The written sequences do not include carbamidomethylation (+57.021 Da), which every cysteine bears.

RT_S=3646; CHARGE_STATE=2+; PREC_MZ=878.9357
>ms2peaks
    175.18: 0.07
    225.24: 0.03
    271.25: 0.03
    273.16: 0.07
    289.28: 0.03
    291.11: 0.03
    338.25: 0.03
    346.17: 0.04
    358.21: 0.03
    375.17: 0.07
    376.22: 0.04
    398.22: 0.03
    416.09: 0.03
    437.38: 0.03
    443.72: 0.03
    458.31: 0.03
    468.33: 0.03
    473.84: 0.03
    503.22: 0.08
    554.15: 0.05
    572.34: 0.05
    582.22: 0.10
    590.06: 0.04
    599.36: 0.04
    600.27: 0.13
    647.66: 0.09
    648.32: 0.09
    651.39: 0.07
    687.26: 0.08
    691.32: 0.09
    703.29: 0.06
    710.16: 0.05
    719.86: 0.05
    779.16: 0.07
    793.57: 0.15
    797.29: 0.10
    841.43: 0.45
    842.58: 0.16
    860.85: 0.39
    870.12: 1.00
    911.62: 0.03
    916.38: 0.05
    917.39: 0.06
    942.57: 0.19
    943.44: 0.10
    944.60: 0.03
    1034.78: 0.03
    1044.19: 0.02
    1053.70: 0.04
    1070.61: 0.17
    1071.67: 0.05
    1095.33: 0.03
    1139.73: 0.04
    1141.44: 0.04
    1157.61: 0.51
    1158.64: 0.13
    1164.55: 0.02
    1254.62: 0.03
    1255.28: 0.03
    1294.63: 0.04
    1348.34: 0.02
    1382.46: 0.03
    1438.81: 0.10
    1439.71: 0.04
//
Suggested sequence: [+42.0106]-EFGSHSQTPQIQSIR
Confidence in the match: 0.80
Also possible: other 0.20
Annotation: y1 175.18, y2-NH3 271.25, a2 291.11, y3 375.17, y4 503.22, a5 572.34, b5-H2O 582.22, y5-NH3 599.36, b5 600.27, y11++ 647.66, b6 687.26, y12++ 691.32, y13++ 719.86, y14++ 793.57, b7-H2O 797.29, y7 841.43, y7 iso1 842.58, prec-H2O++ 870.12, b8 916.38, y8 942.57, y8 iso1 943.44, y9 1070.61, y9 iso1 1071.67, y10-H2O 1139.73, b10 1141.44, y10 1157.61, y10 iso1 1158.64, b11 1254.62, y11 1294.63, y13 1438.81, y13 iso1 1439.71

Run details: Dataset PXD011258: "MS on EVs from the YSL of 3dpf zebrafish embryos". Source species: Danio rerio. The study characterises extracellular vesicles (exosomes) in zebrafish using CD63-pHluorin as a marker. EVs from cultured zebrafish fibroblasts were profiled first. Then EVs from dissociated 3 dpf embryos expressing CD63-pHluorin in the yolk syncytial layer were enriched by GFP-trap and compared with a background pull-down from non-expressing control embryos. Recorded for this sample: material: extracellular vesicles. Cleaved with trypsin. Instrument used: LTQ Orbitrap. Fragmentation used: HCD. Expect fragment mass errors of up to 0.5 m/z.